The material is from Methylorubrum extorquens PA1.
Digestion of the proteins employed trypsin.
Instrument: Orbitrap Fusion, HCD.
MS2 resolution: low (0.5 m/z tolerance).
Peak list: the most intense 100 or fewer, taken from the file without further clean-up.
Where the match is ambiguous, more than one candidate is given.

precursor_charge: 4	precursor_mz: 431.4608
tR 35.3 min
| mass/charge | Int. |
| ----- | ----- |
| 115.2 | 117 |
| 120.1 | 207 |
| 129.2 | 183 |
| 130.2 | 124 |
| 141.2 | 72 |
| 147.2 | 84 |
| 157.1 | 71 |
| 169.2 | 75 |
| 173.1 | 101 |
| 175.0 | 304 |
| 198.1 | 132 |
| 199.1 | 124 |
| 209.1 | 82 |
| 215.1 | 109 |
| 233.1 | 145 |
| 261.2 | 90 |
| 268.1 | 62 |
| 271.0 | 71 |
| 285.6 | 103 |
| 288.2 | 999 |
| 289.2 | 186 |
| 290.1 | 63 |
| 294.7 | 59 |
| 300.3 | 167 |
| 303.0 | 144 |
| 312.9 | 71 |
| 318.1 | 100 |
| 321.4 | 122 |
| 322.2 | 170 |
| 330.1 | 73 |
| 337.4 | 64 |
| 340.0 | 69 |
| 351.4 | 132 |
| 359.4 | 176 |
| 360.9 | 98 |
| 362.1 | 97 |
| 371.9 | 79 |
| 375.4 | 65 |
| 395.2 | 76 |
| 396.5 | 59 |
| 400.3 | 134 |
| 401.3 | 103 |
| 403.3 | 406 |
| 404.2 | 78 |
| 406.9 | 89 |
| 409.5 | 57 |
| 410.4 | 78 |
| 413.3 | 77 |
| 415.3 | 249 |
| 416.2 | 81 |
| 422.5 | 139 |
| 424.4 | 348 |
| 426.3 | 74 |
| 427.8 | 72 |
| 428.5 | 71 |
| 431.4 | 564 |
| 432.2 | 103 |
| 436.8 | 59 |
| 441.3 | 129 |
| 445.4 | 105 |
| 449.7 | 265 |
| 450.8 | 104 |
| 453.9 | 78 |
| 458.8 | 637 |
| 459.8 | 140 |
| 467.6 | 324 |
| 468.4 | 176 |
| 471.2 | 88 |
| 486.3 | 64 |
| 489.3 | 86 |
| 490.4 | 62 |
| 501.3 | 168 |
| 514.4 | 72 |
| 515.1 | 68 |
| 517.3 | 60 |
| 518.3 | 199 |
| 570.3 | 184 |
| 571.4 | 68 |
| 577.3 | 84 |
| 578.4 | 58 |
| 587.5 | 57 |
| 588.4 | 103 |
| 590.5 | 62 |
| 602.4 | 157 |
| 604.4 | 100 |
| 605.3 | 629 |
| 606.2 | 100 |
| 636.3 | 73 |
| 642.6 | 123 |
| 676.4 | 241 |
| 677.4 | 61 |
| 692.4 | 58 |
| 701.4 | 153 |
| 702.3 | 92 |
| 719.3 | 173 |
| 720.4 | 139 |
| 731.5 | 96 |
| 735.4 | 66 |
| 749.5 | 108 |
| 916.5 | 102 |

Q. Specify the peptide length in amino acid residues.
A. Length: 15 residues.

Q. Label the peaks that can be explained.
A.
175.0 y1 +R
288.2 y2 +L
403.3 y3 +D
518.3 y4 +D
605.3 y5 +S
676.4 y6 +A
395.2 y7^2 +L
517.3 b4
588.4 b5 +A
719.3 b6 +M
424.4 b7^2 +Q
467.6 b8^2 +S
157.1 y1-H2O
501.3 y4-NH3
570.3 b5-H2O
458.8 b8-H2O^2
215.1 a2
489.3 a4
404.2 y3 13C
571.4 b5-H2O 13C
606.2 y5 13C
677.4 y6 13C

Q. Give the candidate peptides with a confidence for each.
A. ELHHAMQSLASDDLR
Estimated probability: 99%

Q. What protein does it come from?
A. DUF465 domain-containing protein (BK022_16775, A0A1S1P3E3), residues 20 to 34.

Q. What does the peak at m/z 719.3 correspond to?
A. The peak at m/z 719.3 comes from b6, that is, the first 6 residues (ELHHAM), charge 1+.

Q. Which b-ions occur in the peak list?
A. b4, b5, b6, b7 and b8.